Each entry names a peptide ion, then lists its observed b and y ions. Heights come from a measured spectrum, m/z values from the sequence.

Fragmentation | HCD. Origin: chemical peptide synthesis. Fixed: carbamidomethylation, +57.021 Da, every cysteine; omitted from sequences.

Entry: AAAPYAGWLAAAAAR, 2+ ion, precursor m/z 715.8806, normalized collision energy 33
143.081	37	b2
175.119	11	y1
214.119	15	b3
246.156	5	y2
311.171	5	b4
317.193	8	y3
388.230	13	y4
459.267	23	y5
474.235	13	b5
530.305	59	y6
545.272	5	b6
560.799	1	y11^2
602.293	2	b7
609.325	47	y12^2
643.389	65	y7
644.844	7	y13^2
788.373	2	b8
829.468	30	y8
886.489	100	y9
901.457	2	b9
957.526	88	y10
1120.590	35	y11
1217.643	35	y12
1288.680	2	y13

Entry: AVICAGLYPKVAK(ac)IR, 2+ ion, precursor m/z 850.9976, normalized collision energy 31
171.113	16	b2
175.119	7	y1
284.197	13	b3
427.285	8	y7^2
444.228	7	b4
458.309	5	y3
508.816	3	y8^2
515.265	2	b5
529.346	6	y4
572.286	13	b6
593.869	8	y10^2
628.414	6	y5
629.388	11	y11^2
685.370	7	b7
709.403	26	y12^2
756.509	3	y6
765.945	29	y13^2
815.479	2	y14^2
853.562	100	y7
1016.625	51	y8
1129.709	13	y9
1186.731	49	y10
1257.768	32	y11
1417.798	31	y12
1530.882	3	y13

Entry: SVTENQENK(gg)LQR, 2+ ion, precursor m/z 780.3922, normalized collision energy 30
175.119	61	y1
187.108	55	b2
288.155	35	b3
303.178	62	y2
416.262	54	y3
417.198	9	b4
515.275	6	y7^2
531.241	8	b5
572.297	28	y8^2
636.818	13	y9^2
658.399	21	y4
659.299	6	b6
687.342	66	y10^2
772.442	73	y5
901.485	100	y6
1029.544	63	y7
1143.587	84	y8
1272.629	25	y9
1373.677	33	y10

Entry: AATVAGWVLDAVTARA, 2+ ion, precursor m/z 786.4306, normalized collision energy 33
143.081	7	b2
244.129	30	b3
317.193	4	y3
343.198	15	b4
471.256	5	b6
588.346	32	y6
657.336	6	b7
703.373	31	y7
756.404	5	b8
816.457	63	y8
915.526	60	y9
1101.605	37	y10
1158.627	100	y11
1229.664	71	y12
1328.732	5	y13
1429.780	2	y14